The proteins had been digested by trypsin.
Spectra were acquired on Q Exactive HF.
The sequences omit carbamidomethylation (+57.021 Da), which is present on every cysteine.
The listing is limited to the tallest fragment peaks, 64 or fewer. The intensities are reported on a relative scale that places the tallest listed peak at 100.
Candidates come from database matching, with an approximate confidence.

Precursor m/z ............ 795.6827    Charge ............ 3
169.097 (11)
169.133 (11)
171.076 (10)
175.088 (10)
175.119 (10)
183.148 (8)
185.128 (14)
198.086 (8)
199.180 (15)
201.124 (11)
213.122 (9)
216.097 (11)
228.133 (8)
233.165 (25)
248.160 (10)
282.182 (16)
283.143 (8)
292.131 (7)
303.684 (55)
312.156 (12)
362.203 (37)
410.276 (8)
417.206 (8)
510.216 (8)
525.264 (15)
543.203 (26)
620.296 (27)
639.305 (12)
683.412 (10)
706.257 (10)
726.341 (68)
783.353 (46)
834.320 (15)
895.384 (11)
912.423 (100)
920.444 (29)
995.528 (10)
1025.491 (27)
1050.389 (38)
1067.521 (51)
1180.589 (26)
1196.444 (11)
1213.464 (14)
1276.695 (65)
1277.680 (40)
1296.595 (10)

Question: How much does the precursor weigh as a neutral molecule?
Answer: 2384.026 Da, the result of (m/z minus 1.00728) times 3.

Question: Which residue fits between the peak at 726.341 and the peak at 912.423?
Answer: Gap: 186.082 | Match: tryptophan (W) | Residue mass: 186.079

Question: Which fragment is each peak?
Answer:
248.160,y2
362.203,y3
525.264,y4
543.203,b5
639.305,y5
706.257,b6
726.341,y6
834.320,b7
895.384,y7-NH3
912.423,y7
1025.491,y8
1050.389,b9
1196.444,b10-NH3
1213.464,b10

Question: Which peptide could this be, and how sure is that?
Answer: DPDSQYQTDYFIWSNYNTK, 99%

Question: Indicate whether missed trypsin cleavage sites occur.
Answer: Missed sites: 0.

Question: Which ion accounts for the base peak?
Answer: The ion y7 gives the peak at m/z 912.423; it corresponds to the last 7 residues (WSNYNTK), charge 1+.